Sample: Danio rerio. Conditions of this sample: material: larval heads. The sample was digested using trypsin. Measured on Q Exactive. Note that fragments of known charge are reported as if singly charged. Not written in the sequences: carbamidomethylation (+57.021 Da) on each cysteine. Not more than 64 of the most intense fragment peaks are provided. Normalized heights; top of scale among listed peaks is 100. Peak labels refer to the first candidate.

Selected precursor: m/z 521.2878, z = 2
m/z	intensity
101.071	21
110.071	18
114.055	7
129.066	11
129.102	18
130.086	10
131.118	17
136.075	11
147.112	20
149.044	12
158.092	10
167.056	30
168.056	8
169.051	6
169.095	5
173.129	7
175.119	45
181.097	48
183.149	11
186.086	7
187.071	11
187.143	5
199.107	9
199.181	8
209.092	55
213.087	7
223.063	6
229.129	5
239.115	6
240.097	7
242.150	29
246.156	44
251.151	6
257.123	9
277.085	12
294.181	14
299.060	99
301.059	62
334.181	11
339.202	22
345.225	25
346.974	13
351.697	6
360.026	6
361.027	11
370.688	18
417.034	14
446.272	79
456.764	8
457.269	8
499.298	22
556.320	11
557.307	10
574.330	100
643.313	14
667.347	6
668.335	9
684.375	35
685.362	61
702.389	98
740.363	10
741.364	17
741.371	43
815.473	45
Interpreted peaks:
175.119,y1 +R
246.156,y2 +A
345.225,y3 +V
446.272,y4 +T
574.330,y5 +Q
702.389,y6 +Q
351.697,y6²⁺
815.473,y7 +I
456.764,y8²⁺ +P
158.092,y1-NH3
229.129,y2-NH3
556.320,y5-H2O
557.307,y5-NH3
684.375,y6-H2O
685.362,y6-NH3
209.092,b2-H2O
199.107,a2
242.150,internal-IQ
257.123,internal-QQ
339.202,internal-PIQ
101.071,imm(Q)
457.269,y8²⁺ 13C
Likeliest peptide: EPIQQTVAR (confidence 0.99)
Elemental formula: C44H76N14O15
Calculated mass: 1040.5615 Da
Precursor error: -0.4 ppm
Explained intensity: 52%
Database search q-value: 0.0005
Protein: Collagen alpha-1(XVIII) chain (col18a1a, A0A8M9QJR2)
Taxon: Danio rerio